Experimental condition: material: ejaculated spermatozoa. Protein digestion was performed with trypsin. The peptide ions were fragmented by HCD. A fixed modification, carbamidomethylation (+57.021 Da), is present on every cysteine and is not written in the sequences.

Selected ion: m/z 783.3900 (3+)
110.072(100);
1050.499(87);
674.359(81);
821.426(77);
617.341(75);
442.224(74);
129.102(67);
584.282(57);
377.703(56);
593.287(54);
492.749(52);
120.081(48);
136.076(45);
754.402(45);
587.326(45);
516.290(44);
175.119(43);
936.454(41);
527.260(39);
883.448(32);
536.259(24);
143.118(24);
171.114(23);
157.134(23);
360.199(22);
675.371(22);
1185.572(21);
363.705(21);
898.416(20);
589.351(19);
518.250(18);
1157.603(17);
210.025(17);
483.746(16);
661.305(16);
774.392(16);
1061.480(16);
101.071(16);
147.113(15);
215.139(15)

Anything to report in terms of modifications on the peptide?
Yes. What should be reported: acetylation on the N-terminus.

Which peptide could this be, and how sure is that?
1) [+42.0106]-RLTGFHETSNINDFSAGVANR, probability 90%

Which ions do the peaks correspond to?
y1 = 175.119; y3 = 360.199; y5 = 516.290; y6 = 587.326; y7 = 674.359; y8 = 821.426; y9 = 936.454; y10 = 1050.499; b5 = 617.341; b6 = 754.402; b6++ = 377.703; b7 = 883.448; b7++ = 442.224; b8++ = 492.749; b10 = 1185.572; b10++ = 593.287; b8-H2O++ = 483.746; b9-H2O++ = 527.260; b10-H2O++ = 584.282; internal VA-CO = 143.118; internal VA = 171.114; internal LT = 215.139; immonium H = 110.072; immonium F = 120.081

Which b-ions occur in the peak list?
b5, b6, b7, b8 and b10.

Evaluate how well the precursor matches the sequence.
That is an error of +7.5 ppm, since the calculated m/z is 783.3841.